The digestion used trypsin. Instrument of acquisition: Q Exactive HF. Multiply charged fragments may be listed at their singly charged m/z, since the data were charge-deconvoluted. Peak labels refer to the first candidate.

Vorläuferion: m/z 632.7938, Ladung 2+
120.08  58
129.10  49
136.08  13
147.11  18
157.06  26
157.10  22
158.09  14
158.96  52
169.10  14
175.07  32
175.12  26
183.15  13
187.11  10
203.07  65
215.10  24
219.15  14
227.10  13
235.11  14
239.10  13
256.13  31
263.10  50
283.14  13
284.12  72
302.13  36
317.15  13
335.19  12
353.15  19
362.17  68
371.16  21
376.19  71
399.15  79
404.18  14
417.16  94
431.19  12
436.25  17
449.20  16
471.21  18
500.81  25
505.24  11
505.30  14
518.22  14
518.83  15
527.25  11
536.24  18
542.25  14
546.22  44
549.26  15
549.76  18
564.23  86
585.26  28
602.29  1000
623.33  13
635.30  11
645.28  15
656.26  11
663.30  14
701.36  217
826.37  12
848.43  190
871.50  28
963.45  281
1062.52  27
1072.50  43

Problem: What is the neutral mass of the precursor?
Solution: Using (m/z − 1.00728) × 2, the mass is 1263.573 Da.

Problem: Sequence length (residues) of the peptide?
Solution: 12 amino acid residues.

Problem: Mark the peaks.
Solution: {"175.12": "y1 +R", "376.19": "y4 +SGG", "505.24": "y5 +E", "602.29": "y6 +P", "701.36": "y7 +V", "848.43": "y8 +F", "963.45": "y9 +D", "1062.52": "y10 +V", "203.07": "b2 +N(+0.98)S", "302.13": "b3 +V", "417.16": "b4 +D", "564.23": "b5 +F", "663.30": "b6 +V", "158.09": "y1-NH3", "585.26": "y6-NH3", "284.12": "b3-H2O", "399.15": "b4-H2O", "546.22": "b5-H2O", "645.28": "b6-H2O", "175.07": "a2", "536.24": "a5", "635.30": "a6", "169.10": "SV-H2O internal", "187.11": "SV internal", "215.10": "VD internal", "227.10": "PE internal", "235.11": "DF-CO internal", "263.10": "DF internal", "362.17": "VDF internal", "371.16": "PESG internal", "449.20": "SVDF internal", "120.08": "imm(F)"}

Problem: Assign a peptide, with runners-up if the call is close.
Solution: N(+0.98)SVDFVPESGGR
Confidence: 0.98
Also possible: none close

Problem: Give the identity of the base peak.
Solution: At m/z 602.29: y6, corresponding to the last 6 residues (PESGGR), charge 1+.